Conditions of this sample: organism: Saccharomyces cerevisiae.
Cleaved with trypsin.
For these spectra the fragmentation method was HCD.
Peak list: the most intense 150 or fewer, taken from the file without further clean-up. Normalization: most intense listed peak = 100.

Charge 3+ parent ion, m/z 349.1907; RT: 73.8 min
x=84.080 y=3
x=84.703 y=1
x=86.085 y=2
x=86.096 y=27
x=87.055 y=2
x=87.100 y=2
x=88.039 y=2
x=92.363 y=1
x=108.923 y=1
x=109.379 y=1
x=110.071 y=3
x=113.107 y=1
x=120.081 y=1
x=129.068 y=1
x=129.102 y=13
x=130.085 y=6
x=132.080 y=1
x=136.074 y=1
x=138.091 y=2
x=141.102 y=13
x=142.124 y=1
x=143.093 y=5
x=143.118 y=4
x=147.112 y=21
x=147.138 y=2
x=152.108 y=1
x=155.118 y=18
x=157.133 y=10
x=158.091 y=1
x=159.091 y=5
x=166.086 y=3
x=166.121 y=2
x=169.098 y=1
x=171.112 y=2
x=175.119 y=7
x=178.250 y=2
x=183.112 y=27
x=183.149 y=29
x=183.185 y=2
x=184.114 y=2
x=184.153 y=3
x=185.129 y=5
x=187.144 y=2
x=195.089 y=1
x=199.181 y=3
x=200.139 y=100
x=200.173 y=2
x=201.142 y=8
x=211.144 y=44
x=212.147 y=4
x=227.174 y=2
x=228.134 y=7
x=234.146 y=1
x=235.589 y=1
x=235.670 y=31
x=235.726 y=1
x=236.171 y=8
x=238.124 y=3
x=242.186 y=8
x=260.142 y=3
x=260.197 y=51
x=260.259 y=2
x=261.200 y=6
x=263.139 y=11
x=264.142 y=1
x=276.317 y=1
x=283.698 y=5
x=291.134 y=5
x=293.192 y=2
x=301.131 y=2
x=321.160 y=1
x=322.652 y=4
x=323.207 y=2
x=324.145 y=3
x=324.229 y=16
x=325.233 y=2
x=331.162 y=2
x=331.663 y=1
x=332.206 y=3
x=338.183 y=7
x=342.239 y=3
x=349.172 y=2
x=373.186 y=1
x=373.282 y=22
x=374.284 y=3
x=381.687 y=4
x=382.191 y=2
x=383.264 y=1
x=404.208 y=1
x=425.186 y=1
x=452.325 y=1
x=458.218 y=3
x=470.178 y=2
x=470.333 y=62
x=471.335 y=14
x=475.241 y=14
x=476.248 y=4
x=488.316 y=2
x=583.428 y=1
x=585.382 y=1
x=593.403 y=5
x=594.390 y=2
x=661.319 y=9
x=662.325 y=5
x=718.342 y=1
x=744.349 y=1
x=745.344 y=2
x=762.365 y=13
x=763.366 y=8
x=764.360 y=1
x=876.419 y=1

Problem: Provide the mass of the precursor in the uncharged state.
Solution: Neutral mass: 1044.550 Da; formula: (m/z − 1.00728) × 3.

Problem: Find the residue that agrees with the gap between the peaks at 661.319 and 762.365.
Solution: Spacing 101.046 -> threonine (T), residue mass 101.048.

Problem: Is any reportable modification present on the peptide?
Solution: Negative.

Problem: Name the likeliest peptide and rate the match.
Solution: VALTWHYR (0.99)

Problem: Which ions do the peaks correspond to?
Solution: 86.096: Imm-L/I, 87.100: Imm-L/I iso1, 110.071: Imm-H, 136.074: Imm-Y, 143.118: a(2), 158.091: y(1)-NH3, 159.091: Imm-W, 171.112: b(2), 175.119: y(1), 238.124: y(3)^2+, 321.160: y(2)-NH3, 322.652: y(4)-NH3^2+, 331.162: y(4)^2+, 331.663: y(4)^2+ iso1, 338.183: y(2), 381.687: y(5)^2+, 382.191: y(5)^2+ iso1, 458.218: y(3)-NH3, 475.241: y(3), 476.248: y(3) iso1, 661.319: y(4), 662.325: y(4) iso1, 744.349: y(5)-H2O, 745.344: y(5)-NH3, 762.365: y(5), 763.366: y(5) iso1

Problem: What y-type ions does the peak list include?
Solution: y1, y2, y3, y4 and y5.